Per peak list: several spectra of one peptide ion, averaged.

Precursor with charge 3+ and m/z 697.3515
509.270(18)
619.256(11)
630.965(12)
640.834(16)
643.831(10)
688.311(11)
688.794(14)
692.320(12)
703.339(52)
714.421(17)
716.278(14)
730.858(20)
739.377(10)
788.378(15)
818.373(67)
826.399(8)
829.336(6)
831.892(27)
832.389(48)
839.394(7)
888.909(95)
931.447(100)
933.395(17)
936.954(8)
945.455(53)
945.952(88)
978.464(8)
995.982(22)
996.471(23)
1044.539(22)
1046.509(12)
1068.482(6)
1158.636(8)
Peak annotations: 509.27 is y5, 643.83 is y12 2+, 703.34 is y7, 730.86 is y14 2+, 788.38 is y15 2+, 818.37 is y8, 831.89 is y16 2+, 832.39 is y16 2+ 13C, 888.91 is y17 2+, 931.45 is y9, 933.40 is b9, 936.95 is y18-NH3 2+, 945.46 is y18 2+, 945.95 is y18 2+ 13C, 995.98 is y19 2+, 996.47 is y19 2+ 13C, 1044.54 is y10, 1046.51 is b10
Rank 1: VTLNSDSSELIIDGHTFGGK (99%)
PTMs: none | Elemental formula: C90H144N24O33 | Monoisotopic mass: 2089.0328 Da | Bonds covered: 13 of 19

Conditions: Species: Zea mays. Acquired with CID fragmentation.